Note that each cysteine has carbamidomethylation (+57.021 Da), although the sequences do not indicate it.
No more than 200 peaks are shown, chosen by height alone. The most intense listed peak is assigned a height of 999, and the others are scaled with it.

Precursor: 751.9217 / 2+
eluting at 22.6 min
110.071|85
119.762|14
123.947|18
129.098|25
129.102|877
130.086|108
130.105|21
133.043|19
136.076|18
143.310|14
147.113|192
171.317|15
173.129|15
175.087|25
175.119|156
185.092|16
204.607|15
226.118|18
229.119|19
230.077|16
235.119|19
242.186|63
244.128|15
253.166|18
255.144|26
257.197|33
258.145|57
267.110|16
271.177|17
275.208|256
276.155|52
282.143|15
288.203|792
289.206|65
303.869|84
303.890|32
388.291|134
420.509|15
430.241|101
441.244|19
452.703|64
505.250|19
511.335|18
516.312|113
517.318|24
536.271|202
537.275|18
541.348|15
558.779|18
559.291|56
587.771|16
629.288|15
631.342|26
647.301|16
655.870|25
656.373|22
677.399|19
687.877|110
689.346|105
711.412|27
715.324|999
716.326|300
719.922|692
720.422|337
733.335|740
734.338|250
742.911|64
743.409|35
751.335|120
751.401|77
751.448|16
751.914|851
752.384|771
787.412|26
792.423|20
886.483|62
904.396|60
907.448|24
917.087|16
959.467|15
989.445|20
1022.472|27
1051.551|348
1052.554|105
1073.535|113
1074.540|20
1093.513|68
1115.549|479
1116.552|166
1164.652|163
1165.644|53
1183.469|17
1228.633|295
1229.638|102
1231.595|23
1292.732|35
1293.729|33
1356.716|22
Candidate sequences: {"LRLQM(ox)EVNDIKK": "high"}
Chemical formula: C64H115N19O20S; From protein: SH3 domain-containing kinase-binding protein 1 (SH3KBP1, Q96B97); Species: Homo sapiens; Measured neutral mass: 1501.829 Da; Order taken from the database: L1-Q4, M5-E6, N8-D9
Annotated peaks: 147.113 y(1) +K, 275.208 y(2) +K, 388.291 y(3) +I, 511.335 b(4), 787.412 b(6) +M(ox)E, 886.483 b(7) +V, 1115.549 b(9) +ND, 1228.633 b(10) +I, 1356.716 b(11) +K, 129.102 y(1)-H2O, 130.086 y(1)-NH3, 257.197 y(2)-H2O, 253.166 b(2)-NH3, 1051.551 b(9)-CH4SO, 1292.732 b(11)-CH4SO, 719.922 parent-CH4SO^2, 742.911 parent-H2O^2, 130.105 y(1)-H2O+i, 720.422 parent-CH4SO^2+i, 743.409 parent-H2O^2+i, 1052.554 b(9)-CH4SO+i, 1116.552 b(9)+i, 1229.638 b(10)+i, 1293.729 b(11)-CH4SO+i
Another precursor seems to contribute: KLGEM(ox)WNNTAADDKQPYEK, charge 3, m/z 752.02; its peaks: 242.186 b(2), 276.155 y(2), 536.271 y(4), 792.423 y(6), 907.448 y(7), 989.445 b(8), 1022.472 y(8), 1093.513 y(9)

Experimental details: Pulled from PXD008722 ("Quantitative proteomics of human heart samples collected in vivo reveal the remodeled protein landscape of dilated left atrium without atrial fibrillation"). The sample originates from Homo sapiens. Experimental condition: material: right atrium biopsy; clinical group: mitral valve regurgitation; fraction: 10. Peptides were generated by digestion with trypsin. MS instrument: Q Exactive | fragmentation: HCD.